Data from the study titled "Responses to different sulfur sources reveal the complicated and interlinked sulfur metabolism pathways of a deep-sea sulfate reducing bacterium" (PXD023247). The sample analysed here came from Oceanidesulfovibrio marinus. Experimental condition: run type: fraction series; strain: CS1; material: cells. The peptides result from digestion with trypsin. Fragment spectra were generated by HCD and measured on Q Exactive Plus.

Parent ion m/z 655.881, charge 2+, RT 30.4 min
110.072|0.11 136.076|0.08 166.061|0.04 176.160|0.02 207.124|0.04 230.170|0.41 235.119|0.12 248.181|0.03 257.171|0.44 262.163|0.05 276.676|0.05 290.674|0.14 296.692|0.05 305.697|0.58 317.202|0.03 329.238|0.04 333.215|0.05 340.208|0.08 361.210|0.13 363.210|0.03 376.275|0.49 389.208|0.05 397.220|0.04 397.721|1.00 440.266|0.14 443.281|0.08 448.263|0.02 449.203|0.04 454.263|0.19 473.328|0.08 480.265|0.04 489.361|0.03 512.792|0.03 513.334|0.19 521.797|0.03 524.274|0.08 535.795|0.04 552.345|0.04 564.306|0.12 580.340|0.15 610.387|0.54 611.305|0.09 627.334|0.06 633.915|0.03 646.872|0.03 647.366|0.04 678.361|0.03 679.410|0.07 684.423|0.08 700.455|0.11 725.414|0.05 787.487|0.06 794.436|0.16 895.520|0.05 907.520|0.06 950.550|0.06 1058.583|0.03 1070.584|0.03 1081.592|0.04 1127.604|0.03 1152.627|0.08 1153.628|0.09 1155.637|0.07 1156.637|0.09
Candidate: (tmt)-MYSPNLK(tmt)
Confidence: firm, 99%
Could also be: none found
Monoisotopic mass: 1309.7470 Da
Bond coverage: 5 of 6
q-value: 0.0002
Observed mass: 1309.747 Da
Residues whose order the peaks leave open: P4-N5
Fragment annotation: y1+ (376.275), cleaved tag (230.170), b1+ (361.210), y4+ (700.455), b3+ (611.305), b2+ (524.274), imm Y (136.076), y6+ (950.550), y5+ (787.487), a1+ (333.215), precursor-NH3++ (647.366), precursor-H2O++ (646.872), y2+ (489.361)
Probable co-eluting peptide: (tmt)-VNHVDIYGIDPHK(tmt), 3+, precursor 655.70. Ions: b2+ (443.281), y2+ (513.334), b3+ (580.340), y3+ (610.387), b4+ (679.410), y4+ (725.414), b5+ (794.436), y6+ (895.520), b6+ (907.520), y7+ (1058.583), b7+ (1070.584), b8+ (1127.604)